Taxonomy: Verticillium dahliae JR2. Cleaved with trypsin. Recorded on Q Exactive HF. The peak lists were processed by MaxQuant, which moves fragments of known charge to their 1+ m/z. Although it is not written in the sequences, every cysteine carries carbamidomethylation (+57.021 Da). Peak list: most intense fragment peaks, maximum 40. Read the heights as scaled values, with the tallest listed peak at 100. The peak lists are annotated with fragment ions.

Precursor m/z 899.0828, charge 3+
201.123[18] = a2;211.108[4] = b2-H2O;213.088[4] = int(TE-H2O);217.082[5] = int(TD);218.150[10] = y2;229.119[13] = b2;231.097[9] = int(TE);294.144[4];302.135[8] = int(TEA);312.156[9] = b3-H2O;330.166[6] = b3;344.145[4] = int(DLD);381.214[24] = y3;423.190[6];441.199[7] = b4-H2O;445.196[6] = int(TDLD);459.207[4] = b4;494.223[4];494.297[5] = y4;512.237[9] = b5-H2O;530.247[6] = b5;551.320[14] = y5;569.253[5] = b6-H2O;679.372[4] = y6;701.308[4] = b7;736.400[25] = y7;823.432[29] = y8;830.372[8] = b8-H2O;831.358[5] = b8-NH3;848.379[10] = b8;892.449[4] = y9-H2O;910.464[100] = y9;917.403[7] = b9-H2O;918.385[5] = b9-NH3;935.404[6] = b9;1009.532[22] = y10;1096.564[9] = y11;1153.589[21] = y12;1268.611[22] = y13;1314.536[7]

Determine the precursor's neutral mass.
Subtract 1.00728 from the m/z and multiply the result by 3: 2694.227 Da.

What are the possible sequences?
EVTEAGNFSYTDLDGSVSSGQGLYAK (near certain, 99%)

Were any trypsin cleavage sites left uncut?
Zero missed sites.

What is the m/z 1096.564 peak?
m/z 1096.564 is assigned as y11, that is, the last 11 residues (SVSSGQGLYAK), charge 1+.